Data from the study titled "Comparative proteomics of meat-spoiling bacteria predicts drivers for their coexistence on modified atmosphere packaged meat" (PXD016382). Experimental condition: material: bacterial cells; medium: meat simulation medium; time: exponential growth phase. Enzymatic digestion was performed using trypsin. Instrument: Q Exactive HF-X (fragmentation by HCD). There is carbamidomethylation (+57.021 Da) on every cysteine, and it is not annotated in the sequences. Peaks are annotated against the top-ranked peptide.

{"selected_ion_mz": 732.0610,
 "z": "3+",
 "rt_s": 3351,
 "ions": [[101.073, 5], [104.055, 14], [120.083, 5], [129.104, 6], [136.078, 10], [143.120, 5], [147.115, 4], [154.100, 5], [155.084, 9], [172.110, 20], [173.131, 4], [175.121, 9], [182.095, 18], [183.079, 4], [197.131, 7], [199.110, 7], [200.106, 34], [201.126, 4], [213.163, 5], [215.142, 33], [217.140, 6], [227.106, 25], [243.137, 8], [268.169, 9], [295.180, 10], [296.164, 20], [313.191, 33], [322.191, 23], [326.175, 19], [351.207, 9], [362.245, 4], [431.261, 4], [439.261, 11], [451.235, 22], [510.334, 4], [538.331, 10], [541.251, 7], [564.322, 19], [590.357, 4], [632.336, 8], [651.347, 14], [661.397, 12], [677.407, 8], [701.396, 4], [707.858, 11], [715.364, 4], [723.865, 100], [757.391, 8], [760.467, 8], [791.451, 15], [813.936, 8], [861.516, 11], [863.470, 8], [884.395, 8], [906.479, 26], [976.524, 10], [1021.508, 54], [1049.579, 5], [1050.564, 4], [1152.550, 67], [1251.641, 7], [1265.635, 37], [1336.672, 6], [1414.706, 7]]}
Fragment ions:
ion	m/z
y1	147.12
y3	362.25
y5	590.36
y6	661.40
y7	760.47
y8	861.52
y8++	431.26
y10	1049.58
y12	1251.64
y13	1414.71
y13++	707.86
y14++	757.39
y15++	813.94
y16++	863.47
y18++	976.52
y18+++	651.35
b2	243.14
y1-H2O	129.10
a2	215.14
int. PEV	326.18
int. LPEV	439.26
int. PEVLV	538.33
int. PEVLVY	701.40
imm M	104.06
imm Y	136.08
Putative peptide: ELPEVLVYSDGMTVADISKK [uncertain, 50%]; or ELPEVLVYSDGMTVADLSKK [uncertain, 50%]
These differ only by I and L, which have the same mass.
Further peaks fit a co-eluting peptide: QAIMDDNLLEFR/2 at m/z 732.87, with y1 175.12, b2 200.11, b3 313.19, y2 322.19, y3 451.24, y4 564.32, y5 677.41, y6 791.45, y7 906.48, y8 1021.51, y9 1152.55, y10 1265.64, y11 1336.67